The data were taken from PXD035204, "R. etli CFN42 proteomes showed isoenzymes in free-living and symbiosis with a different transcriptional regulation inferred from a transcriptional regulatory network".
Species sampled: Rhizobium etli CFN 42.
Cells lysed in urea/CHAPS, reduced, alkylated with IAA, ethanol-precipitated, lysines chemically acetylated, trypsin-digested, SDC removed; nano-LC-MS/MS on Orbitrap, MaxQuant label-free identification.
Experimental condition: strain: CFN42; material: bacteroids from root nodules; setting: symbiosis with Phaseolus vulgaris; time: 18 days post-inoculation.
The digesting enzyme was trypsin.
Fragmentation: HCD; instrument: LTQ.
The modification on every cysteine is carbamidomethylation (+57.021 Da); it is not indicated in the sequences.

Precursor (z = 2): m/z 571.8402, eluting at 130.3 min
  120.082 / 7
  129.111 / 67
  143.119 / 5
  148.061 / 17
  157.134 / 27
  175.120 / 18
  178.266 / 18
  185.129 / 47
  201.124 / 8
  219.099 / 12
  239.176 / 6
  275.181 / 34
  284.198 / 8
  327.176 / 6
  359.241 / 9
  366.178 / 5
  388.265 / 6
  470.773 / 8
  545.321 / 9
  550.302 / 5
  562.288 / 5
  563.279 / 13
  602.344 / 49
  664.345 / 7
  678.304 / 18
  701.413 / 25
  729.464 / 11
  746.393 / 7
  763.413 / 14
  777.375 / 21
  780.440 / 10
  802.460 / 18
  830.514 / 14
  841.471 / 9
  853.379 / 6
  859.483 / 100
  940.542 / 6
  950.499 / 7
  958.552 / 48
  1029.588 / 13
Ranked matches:
1. LAVGTVGWALR: very high, 99%
PTMs: none; Chemical formula: C53H87N15O13; Calculated monoisotopic mass: 1141.6608 Da; Mass error: +4.4 ppm; Matched intensity: 56%; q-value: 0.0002; Source protein: Probable isochorismatase protein (RHE_CH02341, Q2K7R5); Measured neutral mass: 1141.666 Da; Residues whose order the peaks leave open: A9-L10
Fragment matches: 175.120 -> y(1)+, 359.241 -> y(3)+, 545.321 -> y(4)+, 602.344 -> y(5)+, 701.413 -> y(6)+, 802.460 -> y(7)+, 859.483 -> y(8)+, 958.552 -> y(9)+, 1029.588 -> y(10)+, 185.129 -> b(2)+, 284.198 -> b(3)+, 841.471 -> y(8)-H2O+, 940.542 -> y(9)-H2O+, 470.773 -> y(9)-H2O++, 157.134 -> a(2)+, 201.124 -> internal-TV